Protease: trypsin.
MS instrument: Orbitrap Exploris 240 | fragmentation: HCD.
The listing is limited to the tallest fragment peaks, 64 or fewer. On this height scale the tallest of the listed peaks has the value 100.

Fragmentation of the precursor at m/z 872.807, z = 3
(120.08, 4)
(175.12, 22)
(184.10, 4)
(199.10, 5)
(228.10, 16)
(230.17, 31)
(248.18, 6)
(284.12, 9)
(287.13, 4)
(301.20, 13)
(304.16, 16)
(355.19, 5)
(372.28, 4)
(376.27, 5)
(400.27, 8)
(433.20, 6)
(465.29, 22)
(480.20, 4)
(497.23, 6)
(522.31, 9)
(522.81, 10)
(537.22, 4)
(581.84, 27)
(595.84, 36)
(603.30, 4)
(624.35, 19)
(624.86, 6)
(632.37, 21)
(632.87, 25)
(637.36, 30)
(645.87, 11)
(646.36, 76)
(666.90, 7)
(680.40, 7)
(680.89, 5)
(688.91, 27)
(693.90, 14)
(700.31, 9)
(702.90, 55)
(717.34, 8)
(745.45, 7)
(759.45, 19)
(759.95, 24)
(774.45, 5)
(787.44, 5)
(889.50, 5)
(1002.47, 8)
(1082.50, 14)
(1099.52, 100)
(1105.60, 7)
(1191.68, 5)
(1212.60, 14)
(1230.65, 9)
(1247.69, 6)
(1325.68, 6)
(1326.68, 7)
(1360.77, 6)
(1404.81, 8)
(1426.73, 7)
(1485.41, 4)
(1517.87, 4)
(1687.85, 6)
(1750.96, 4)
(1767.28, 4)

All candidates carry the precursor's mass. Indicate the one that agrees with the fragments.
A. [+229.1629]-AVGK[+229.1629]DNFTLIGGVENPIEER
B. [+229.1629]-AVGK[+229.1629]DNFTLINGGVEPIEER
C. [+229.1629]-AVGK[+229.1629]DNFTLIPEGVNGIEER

C, i.e. [+229.1629]-AVGK[+229.1629]DNFTLIPEGVNGIEER. Matched ions (b and y): 17 for A, 17 for B and 20 for C.

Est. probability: 99%
Peak identities:
ion	m/z
F immonium	120.08
y1	175.12
tag ion	230.17
int PEG	284.12
y2-NH3	287.13
b1	301.20
y2	304.16
a2	372.28
b2	400.27
y3	433.20
b5^2	465.29
int PEGVN	497.23
b6^2	522.31
b6^2 iso1	522.81
b7^2	595.84
y5	603.30
b8-H2O^2	637.36
b8^2	646.36
b9-H2O^2	693.90
y6-NH3	700.31
b9^2	702.90
y6	717.34
b10^2	759.45
b10^2 iso1	759.95
y9	1002.47
y10-NH3	1082.50
y10	1099.52
y11	1212.60
y12	1325.68
y12 iso1	1326.68
b9	1404.81
y13	1426.73
b10	1517.87
y15	1687.85